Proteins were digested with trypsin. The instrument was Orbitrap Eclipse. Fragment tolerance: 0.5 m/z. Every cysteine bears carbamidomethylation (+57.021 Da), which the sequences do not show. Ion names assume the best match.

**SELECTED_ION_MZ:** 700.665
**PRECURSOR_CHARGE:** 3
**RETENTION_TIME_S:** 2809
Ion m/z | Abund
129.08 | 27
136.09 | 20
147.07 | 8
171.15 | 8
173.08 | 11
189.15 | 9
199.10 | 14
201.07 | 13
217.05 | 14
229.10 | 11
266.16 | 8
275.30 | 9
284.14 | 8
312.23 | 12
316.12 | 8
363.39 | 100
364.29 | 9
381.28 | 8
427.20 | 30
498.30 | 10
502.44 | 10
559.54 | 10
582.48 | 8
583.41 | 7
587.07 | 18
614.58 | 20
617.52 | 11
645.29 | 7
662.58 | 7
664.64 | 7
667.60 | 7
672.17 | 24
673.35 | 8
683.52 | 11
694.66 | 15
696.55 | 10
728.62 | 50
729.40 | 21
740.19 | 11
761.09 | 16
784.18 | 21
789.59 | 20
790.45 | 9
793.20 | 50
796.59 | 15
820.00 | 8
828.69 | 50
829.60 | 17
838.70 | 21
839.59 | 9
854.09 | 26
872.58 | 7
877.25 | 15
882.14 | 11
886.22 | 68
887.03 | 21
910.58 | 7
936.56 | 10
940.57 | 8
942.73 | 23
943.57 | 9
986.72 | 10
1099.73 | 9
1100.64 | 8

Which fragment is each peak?
y15^2+ (886.22), y14^2+ (828.69), y12^2+ (728.62), y13^2+ (793.20), b4-18 (427.20), y1-18 (129.08), y11^2+ (672.17), y16^2+ (942.73), y10^2+ (614.58), imm Y (136.09), y7 (789.59), b2 (217.05), b2-18 (199.10), b3-18 (312.23), y5 (617.52), y4 (502.44), b5-18 (498.30), y8 (936.56), y2 (275.30), a2 (189.15), y7 iso1 (790.45), y1 (147.07), b6 (645.29)

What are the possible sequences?
* ESLDAELDKYM[Oxidation]GDDNIKK | high

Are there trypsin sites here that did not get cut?
2: after K9 and K17.

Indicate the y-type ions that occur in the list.
y1, y2, y4, y5, y7, y8, y10, y11, y12, y13, y14, y15 and y16.

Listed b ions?
b2 and b6.